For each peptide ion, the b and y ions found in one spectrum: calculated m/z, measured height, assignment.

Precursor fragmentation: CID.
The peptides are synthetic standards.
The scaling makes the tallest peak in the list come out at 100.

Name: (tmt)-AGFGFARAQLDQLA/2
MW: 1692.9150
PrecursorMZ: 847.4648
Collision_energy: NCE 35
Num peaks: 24
301.207 1 b_1
358.229 1 b_2
505.297 2 b_3
562.319 2 b_4
568.314 3 b_9²⁺
595.320 2 y_11²⁺
624.856 4 b_10²⁺
682.370 100 b_11²⁺
687.367 1 y_6
709.387 3 b_5
746.399 35 b_12²⁺
758.404 5 y_7
780.424 3 b_6
802.941 42 b_13²⁺
914.505 1 y_8
936.525 2 b_7
985.543 2 y_9
1132.611 1 y_10
1135.621 2 b_9
1189.632 4 y_11
1248.705 1 b_10
1336.701 1 y_12
1363.732 2 b_11
1393.722 3 y_13

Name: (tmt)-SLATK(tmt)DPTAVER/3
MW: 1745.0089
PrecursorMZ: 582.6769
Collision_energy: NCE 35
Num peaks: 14
175.119 2 y_1
317.202 2 b_1
430.286 1 b_2
480.318 3 b_5²⁺
501.323 3 b_3
537.832 100 b_6²⁺
623.354 1 y_9²⁺
636.882 4 b_8²⁺
658.872 3 y_10²⁺
672.367 71 y_6
715.414 3 y_11²⁺
721.935 9 b_10²⁺
786.456 12 b_11²⁺
787.394 11 y_7

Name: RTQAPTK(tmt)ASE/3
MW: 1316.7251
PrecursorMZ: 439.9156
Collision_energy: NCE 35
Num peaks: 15
129.582 1 b_2²⁺
148.060 10 y_1
229.130 1 b_4²⁺
235.092 25 y_2
306.130 10 y_3
328.180 2 b_6²⁺
332.197 3 y_4²⁺
386.215 5 b_3
431.248 25 y_6²⁺
457.252 20 b_4
466.766 5 y_7²⁺
506.809 46 b_7²⁺
542.327 100 b_8²⁺
585.843 79 b_9²⁺
663.387 1 y_4

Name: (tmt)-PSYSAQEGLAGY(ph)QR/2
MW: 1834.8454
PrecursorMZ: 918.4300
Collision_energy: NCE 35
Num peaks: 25
414.255 19 b_2
487.211 1 y_8²⁺
546.207 6 y_3
577.318 29 b_3
586.758 6 y_10²⁺
603.229 31 y_4
664.350 23 b_4
674.266 46 y_5
735.387 31 b_5
787.350 15 y_6
844.371 100 y_7
863.446 53 b_6
973.414 14 y_8
992.489 85 b_7
1049.510 24 b_8
1101.472 1 y_9
1162.594 50 b_9
1172.510 30 y_10
1233.631 48 b_10
1259.542 42 y_11
1290.653 9 b_11
1422.605 11 y_12
1509.637 8 y_13
1533.682 9 b_12
1661.741 21 b_13

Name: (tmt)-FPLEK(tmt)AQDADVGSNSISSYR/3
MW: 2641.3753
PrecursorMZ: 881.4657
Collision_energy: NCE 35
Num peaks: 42
377.239 19 b_1
425.214 1 y_3
474.291 2 b_2
512.246 4 y_4
537.342 6 b_5²⁺
572.860 6 b_6²⁺
587.375 3 b_3
625.330 3 y_5
636.889 9 b_7²⁺
685.813 2 y_13²⁺
694.403 100 b_8²⁺
712.362 3 y_6
716.418 8 b_4
729.922 6 b_9²⁺
749.842 1 y_14²⁺
785.361 2 y_15²⁺
787.435 46 b_10²⁺
826.405 5 y_7
836.969 11 b_11²⁺
865.480 12 b_12²⁺
908.996 4 b_13²⁺
913.437 3 y_8
963.990 14 y_16²⁺
966.017 6 b_14²⁺
970.459 17 y_9
1009.533 7 b_15²⁺
1028.511 5 y_17²⁺
1066.075 4 b_16²⁺
1069.527 42 y_10
1073.676 2 b_5
1085.053 1 y_18²⁺
1109.591 4 b_17²⁺
1133.579 78 y_19²⁺
1144.713 4 b_6
1184.554 6 y_11
1234.639 11 b_19²⁺
1255.591 38 y_12
1272.772 2 b_7
1370.618 4 y_13
1387.799 2 b_8
1498.677 2 y_14
1569.714 2 y_15

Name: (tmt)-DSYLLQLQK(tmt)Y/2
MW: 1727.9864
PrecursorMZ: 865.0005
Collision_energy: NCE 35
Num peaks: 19
345.197 39 b_1
432.229 23 b_2
539.339 47 y_2
567.858 5 y_7²⁺
595.292 63 b_3
649.390 10 y_8²⁺
667.398 49 y_3
708.377 96 b_4
774.464 100 b_9²⁺
780.482 78 y_4
821.461 78 b_5
908.540 62 y_5
949.519 91 b_6
1021.624 76 y_6
1062.603 44 b_7
1134.708 38 y_7
1190.662 34 b_8
1297.772 15 y_8
1384.804 45 y_9

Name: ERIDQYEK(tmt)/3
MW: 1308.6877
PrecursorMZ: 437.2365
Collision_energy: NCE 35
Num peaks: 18
200.121 1 b_3²⁺
253.163 13 y_2²⁺
257.635 1 b_4²⁺
286.151 2 b_2
321.664 12 b_5²⁺
334.694 34 y_3²⁺
376.276 100 y_1
399.235 9 b_3
403.196 57 b_6²⁺
456.237 2 y_5²⁺
467.717 78 b_7²⁺
505.318 63 y_2
512.779 3 y_6²⁺
514.262 4 b_4
590.830 1 y_7²⁺
642.321 19 b_5
668.382 8 y_3
805.384 8 b_6

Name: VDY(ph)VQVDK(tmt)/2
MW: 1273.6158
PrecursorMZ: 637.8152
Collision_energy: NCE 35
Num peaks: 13
359.718 2 y_4²⁺
376.276 28 y_1
458.132 31 b_3
491.303 100 y_2
530.768 8 y_6²⁺
557.201 34 b_4
590.371 57 y_3
685.259 34 b_5
718.430 52 y_4
784.328 43 b_6
817.498 17 y_5
899.355 12 b_7
1060.528 2 y_6

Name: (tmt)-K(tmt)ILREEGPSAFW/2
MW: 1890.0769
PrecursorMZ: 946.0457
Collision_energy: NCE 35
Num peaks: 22
352.166 3 y_2
587.428 18 b_1
607.287 3 y_5
614.395 23 b_6²⁺
642.906 9 b_7²⁺
664.309 6 y_6
691.432 5 b_8²⁺
700.512 12 b_2
734.948 25 b_9²⁺
770.467 45 b_10²⁺
793.352 3 y_7
813.596 12 b_3
844.001 100 b_11²⁺
922.394 5 y_8
969.697 5 b_4
1078.495 8 y_9
1098.740 8 b_5
1191.579 8 y_10
1227.782 23 b_6
1284.804 8 b_7
1304.663 11 y_11
1539.926 5 b_10

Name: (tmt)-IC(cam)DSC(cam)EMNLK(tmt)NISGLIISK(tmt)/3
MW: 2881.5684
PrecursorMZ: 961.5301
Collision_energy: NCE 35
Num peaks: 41
343.254 8 b_1
345.242 6 y_4²⁺
376.276 21 y_1
463.308 28 y_2
473.810 2 y_7²⁺
503.285 8 b_2
576.392 29 y_3
587.374 4 y_9²⁺
618.312 71 b_3
689.476 24 y_4
705.344 6 b_4
766.003 16 y_10²⁺
802.560 10 y_5
822.545 9 y_11²⁺
855.425 46 b_10²⁺
859.581 31 y_6
865.375 13 b_5
879.566 14 y_12²⁺
912.446 91 b_11²⁺
945.087 28 y_13²⁺
946.613 55 y_7
968.988 7 b_12²⁺
994.417 16 b_6
1009.608 6 y_14²⁺
1012.504 25 b_13²⁺
1041.015 16 b_14²⁺
1059.698 14 y_8
1089.623 11 y_15²⁺
1097.557 53 b_15²⁺
1125.458 15 b_7
1133.139 100 y_16²⁺
1154.099 45 b_16²⁺
1173.740 29 y_9
1190.653 10 y_17²⁺
1210.641 19 b_17²⁺
1239.500 12 b_8
1254.157 6 b_18²⁺
1270.668 35 y_18²⁺
1352.585 8 b_9
1530.998 4 y_10
1709.843 1 b_10

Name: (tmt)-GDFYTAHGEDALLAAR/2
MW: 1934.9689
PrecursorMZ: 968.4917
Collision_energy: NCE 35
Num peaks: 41
287.192 2 b_1
317.193 2 y_3
402.219 53 b_2
430.277 4 y_4
526.778 1 y_10²⁺
539.761 3 b_8²⁺
543.361 3 y_5
549.287 16 b_3
604.283 5 b_9²⁺
612.820 2 y_12²⁺
614.398 100 y_6
661.796 26 b_10²⁺
694.352 3 y_13²⁺
697.315 47 b_11²⁺
712.350 27 b_4
729.425 19 y_7
753.857 33 b_12²⁺
767.886 6 y_14²⁺
810.399 20 b_13²⁺
813.398 29 b_5
825.400 1 y_15²⁺
845.917 6 b_14²⁺
858.468 6 y_8
881.436 5 b_15²⁺
884.435 37 b_6
915.489 52 y_9
1021.494 26 b_7
1052.548 43 y_10
1078.516 6 b_8
1123.585 29 y_11
1207.558 16 b_9
1224.633 27 y_12
1322.585 62 b_10
1387.696 14 y_13
1393.622 4 b_11
1506.706 5 b_12
1534.765 29 y_14
1619.790 3 b_13
1649.792 2 y_15
1690.827 4 b_14
1761.865 6 b_15